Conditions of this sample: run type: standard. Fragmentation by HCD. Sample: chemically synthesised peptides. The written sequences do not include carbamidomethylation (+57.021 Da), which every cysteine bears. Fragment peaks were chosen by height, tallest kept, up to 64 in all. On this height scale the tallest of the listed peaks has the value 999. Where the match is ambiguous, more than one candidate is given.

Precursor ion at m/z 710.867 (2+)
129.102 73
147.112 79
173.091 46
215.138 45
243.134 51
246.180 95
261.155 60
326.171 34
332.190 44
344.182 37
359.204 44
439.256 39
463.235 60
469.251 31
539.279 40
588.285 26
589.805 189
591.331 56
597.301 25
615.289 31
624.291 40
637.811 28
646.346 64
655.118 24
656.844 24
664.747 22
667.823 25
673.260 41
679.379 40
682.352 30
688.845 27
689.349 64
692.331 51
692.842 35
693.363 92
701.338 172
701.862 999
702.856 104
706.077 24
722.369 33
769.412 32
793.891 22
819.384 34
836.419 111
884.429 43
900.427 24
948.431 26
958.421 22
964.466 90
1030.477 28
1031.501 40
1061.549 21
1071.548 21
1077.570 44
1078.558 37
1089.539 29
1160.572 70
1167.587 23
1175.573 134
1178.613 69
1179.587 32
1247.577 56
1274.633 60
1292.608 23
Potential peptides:
1. ELTLQNMKMANK 0.99
Elemental formula: C59H105N17O19S2 | Theoretical neutral mass: 1419.7214 Da | Backbone bonds with an ion: 11 of 11 | Precursor neutral mass: 1419.719 Da
Peak assignments:
- y1-H2O, 129.102
- y1, 147.112
- a2, 215.138
- b2, 243.134
- y2, 261.155
- b3-H2O, 326.171
- y3, 332.190
- b3, 344.182
- b4-H2O, 439.256
- y4, 463.235
- y9^2, 539.279
- y10^2, 589.805
- y5, 591.331
- b11^2, 637.811
- y11^2, 646.346
- b6-NH3, 682.352
- p-H2O^2, 701.862
- y6, 722.369
- y7-NH3, 819.384
- y7, 836.419
- y8, 964.466
- a9, 1061.549
- b9-H2O, 1071.548
- y9, 1077.570
- b9, 1089.539
- b10, 1160.572
- y10, 1178.613
- b11, 1274.633